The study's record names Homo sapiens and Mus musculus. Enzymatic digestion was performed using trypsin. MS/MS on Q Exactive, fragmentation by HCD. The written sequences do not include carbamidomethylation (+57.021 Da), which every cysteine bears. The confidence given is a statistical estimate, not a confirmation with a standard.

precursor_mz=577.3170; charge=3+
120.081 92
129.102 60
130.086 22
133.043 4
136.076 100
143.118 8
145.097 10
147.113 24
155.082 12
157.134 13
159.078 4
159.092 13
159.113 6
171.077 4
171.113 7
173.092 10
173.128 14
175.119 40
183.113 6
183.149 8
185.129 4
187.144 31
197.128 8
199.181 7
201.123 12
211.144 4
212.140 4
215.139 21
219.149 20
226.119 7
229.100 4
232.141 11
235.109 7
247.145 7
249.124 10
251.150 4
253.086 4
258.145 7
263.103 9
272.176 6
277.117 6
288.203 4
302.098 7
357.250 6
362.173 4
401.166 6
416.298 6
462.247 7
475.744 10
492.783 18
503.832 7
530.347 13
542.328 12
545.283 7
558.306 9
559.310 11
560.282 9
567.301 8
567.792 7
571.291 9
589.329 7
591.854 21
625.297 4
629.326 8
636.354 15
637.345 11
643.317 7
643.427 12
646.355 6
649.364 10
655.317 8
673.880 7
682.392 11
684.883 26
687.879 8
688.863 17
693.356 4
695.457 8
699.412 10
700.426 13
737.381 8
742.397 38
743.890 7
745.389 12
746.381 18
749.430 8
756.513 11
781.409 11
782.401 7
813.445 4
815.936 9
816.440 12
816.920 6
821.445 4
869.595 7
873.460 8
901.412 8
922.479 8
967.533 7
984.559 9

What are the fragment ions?
120.081  imm F
175.119  y1
219.149  a2
247.145  b2
302.098  internal DAD
362.173  b3
401.166  internal DADV
492.783  y9++
542.328  y10++
591.854  y11++
649.364  y12++
684.883  y13++
742.397  y14++
746.381  b7
815.936  y15++
816.440  y15++ isotope
967.533  y9-NH3
984.559  y9

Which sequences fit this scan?
1) VFDADVVPASGELVRR - 0.90

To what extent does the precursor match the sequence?
The m/z should be 577.3126 in theory, so the error is +7.7 ppm.

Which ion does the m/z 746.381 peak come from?
m/z 746.381: b7, the first 7 residues (VFDADVV), charge 1+.